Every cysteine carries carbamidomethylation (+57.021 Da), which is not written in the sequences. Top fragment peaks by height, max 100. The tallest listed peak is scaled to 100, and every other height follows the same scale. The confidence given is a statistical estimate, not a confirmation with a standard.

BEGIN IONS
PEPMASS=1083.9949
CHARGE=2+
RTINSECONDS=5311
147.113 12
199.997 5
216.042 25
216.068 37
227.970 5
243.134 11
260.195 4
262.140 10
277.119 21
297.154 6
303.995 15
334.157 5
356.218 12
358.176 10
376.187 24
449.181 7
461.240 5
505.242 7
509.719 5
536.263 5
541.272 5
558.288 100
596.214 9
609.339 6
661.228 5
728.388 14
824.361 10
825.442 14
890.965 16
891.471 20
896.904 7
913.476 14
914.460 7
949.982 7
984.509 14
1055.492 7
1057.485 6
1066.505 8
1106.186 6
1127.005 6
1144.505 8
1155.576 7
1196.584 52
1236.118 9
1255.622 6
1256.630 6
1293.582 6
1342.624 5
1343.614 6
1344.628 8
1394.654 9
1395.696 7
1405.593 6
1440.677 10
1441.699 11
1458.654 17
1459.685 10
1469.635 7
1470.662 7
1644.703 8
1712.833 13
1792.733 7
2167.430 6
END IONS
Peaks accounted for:
147.113,y1 +K
262.140,y2 +D
461.240,y4 +AQ
558.288,y5 +P
728.388,y7 +GL
913.476,y9 +GQ
984.509,y10 +A
1196.584,y12 +PD
1343.614,y13 +M[Oxidation]
1458.654,y14 +D
277.119,b2 +EF
376.187,b3 +V
824.361,b6 +FWD
1394.654,y14-CH4SO
358.176,b3-H2O
505.242,b4-H2O
297.154,int(PAQ)
334.157,int(FW)
449.181,int(FWD)
596.214,int(FWDM[Oxidation])
1344.628,y13 13C
Putative IDs: {"EFVFWDM[Oxidation]PDAGQGLPAQDK": "confident, 99%"}
Modifications: oxidation on M7
Elemental formula: C98H139N23O31S
Backbone bonds with an ion: 12 of 18
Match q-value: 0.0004
Precursor neutral mass: 2165.975 Da
Order not shown by the fragments: E1-F2, F4-W5, P8-D9, G11-Q12, G13-L14, A16-Q17

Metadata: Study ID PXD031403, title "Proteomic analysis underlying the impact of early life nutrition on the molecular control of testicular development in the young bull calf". The origin of the sample is Bos taurus. Sample conditions: material: testes parenchyma. Protease for the digest: trypsin. The spectra come from Q Exactive, and fragmentation was by HCD.